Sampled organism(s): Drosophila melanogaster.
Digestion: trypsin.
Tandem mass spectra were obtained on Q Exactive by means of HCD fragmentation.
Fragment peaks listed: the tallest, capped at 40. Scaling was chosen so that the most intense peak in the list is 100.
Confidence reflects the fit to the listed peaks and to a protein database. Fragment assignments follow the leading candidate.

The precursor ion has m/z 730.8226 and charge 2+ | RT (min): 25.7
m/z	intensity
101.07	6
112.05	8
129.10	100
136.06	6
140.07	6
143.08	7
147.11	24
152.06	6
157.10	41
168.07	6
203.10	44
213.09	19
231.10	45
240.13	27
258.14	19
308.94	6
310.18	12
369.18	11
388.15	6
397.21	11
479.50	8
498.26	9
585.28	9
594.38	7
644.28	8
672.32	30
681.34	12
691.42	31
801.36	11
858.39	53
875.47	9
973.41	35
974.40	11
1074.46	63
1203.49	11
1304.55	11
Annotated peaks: 147.11 [y1+ +K] | 310.18 [y2+ +Y] | 397.21 [y3+ +S] | 498.26 [y4+ +T] | 585.28 [y5+ +S] | 672.32 [y6+ +S] | 801.36 [y7+ +E] | 858.39 [y8+ +G] | 973.41 [y9+ +D] | 1074.46 [y10+ +T] | 1203.49 [y11+ +E] | 1304.55 [y12+ +T] | 157.10 [b2+ +GV] | 258.14 [b3+ +T] | 240.13 [b3-H2O+] | 369.18 [b4-H2O+] | 129.10 [a2+] | 203.10 [internal TE-CO] | 213.09 [internal TE-H2O] | 231.10 [internal TE]
Candidates, best first: {"GVTETDGESSTSYK": "99%"}
Modifications: none
Elemental formula: C59H93N15O28
Theoretical neutral mass: 1459.6314 Da
Precursor mass error: -0.5 ppm
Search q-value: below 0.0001
Source protein: Caspase-1 (Dcp-1, O02002)
Residues: 210-223
Measured neutral mass: 1459.631 Da
Order taken from the database: G1-V2